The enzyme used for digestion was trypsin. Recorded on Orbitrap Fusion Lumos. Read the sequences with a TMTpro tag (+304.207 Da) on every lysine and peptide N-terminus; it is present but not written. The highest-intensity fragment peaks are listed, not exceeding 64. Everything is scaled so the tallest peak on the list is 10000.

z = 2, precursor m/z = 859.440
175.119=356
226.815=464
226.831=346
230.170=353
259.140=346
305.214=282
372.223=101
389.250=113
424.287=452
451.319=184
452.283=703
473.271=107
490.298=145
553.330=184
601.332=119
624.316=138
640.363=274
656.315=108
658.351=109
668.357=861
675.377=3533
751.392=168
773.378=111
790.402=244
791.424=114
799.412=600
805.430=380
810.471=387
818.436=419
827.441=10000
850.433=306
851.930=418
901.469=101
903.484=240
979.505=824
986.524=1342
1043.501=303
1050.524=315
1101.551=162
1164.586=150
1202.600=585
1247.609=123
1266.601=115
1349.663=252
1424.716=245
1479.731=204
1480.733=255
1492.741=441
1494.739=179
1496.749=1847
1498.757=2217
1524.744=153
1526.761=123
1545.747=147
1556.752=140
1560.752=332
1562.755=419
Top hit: FTDM[Oxidation]IDGQTITR (prob. 0.99)
Modified residues: oxidation on M4 | Chemical formula: C67[13C]7H121N17[15N]2O25S | Bond coverage: 9 of 11 | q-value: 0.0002 | Neutral mass: 1716.865 Da | Order not shown by the fragments: G7-Q8, I10-T11
Interpreted peaks: 175.119 y1 | 389.250 y3 | 490.298 y4 | 675.377 y6 | 790.402 y7 | 903.484 y8 | 1050.524 y9 | 1266.601 y11 | 452.283 b1 | 553.330 b2 | 668.357 b3 | 1043.501 b6 | 259.140 y2-NH3 | 372.223 y3-NH3 | 473.271 y4-NH3 | 601.332 y5-NH3 | 658.351 y6-NH3 | 773.378 y7-NH3 | 986.524 y9-CH4SO | 1101.551 y10-CH4SO | 1202.600 y11-CH4SO | 751.392 b4-CH4SO | 979.505 b6-CH4SO | 1164.586 b8-CH4SO | 1424.716 b10-H2O | 424.287 a1 | 640.363 a3 | 827.441 prec-CH4SO++ | 850.433 prec-H2O++ | 305.214 intact tag